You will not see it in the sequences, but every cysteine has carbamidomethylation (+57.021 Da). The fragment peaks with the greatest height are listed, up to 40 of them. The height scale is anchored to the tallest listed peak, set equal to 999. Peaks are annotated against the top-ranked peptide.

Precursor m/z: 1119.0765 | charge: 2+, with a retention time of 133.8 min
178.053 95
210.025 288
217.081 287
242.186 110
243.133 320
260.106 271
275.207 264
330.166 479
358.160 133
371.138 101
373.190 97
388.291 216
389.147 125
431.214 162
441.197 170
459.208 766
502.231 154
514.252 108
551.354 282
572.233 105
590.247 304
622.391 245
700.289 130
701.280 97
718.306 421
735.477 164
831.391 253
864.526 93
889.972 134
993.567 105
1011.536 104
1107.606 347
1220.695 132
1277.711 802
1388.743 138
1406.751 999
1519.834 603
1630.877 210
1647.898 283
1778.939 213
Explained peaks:
* 275.207 = y2 +KK
* 388.291 = y3 +L
* 551.354 = y4 +Y
* 622.391 = y5 +A
* 735.477 = y6 +L
* 864.526 = y7 +E
* 993.567 = y8 +E
* 1107.606 = y9 +N
* 1220.695 = y10 +L
* 1277.711 = y11 +G
* 1406.751 = y12 +E
* 1519.834 = y13 +I
* 1647.898 = y14 +Q
* 1778.939 = y15 +M
* 889.972 = y15 2+
* 217.081 = b2 +TD
* 330.166 = b3 +L
* 459.208 = b4 +E
* 590.247 = b5 +M
* 718.306 = b6 +Q
* 831.391 = b7 +I
* 1388.743 = y12-H2O
* 1630.877 = y14-NH3
* 441.197 = b4-H2O
* 572.233 = b5-H2O
* 701.280 = b6-NH3
* 431.214 = a4
* 242.186 = int(LK)
* 243.133 = int(LE)
* 260.106 = int(MQ)
* 358.160 = int(DLE)
* 371.138 = int(EMQ-H2O)
* 373.190 = int(MQI)
* 389.147 = int(EMQ)
* 502.231 = int(LEMQ)
Possible sequences:
1. TDLEMQIEGLNEELAYLKK - 0.99
Mods: none | Elemental formula: C98H161N23O34S | Error: +3.9 ppm | Intensity explained: 93% | Bond coverage: 16 of 18 | Protein: Keratin, type I cytoskeletal 15 (KRT15, P19012) | Protein positions: 224-242 | Residues the ladder does not order: T1-D2

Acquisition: Sampled organism(s): Homo sapiens. Proteins precipitated with ammonium acetate in methanol, reduced with DTT, alkylated with iodoacetamide, trypsin digested; C18 nanoLC (160 min gradient), Orbitrap with HCD fragmentation, data-dependent MS/MS. Sample details: material: reconstructed human epidermis. Proteins were subjected to digestion with trypsin. For these measurements the instrument was Q Exactive HF.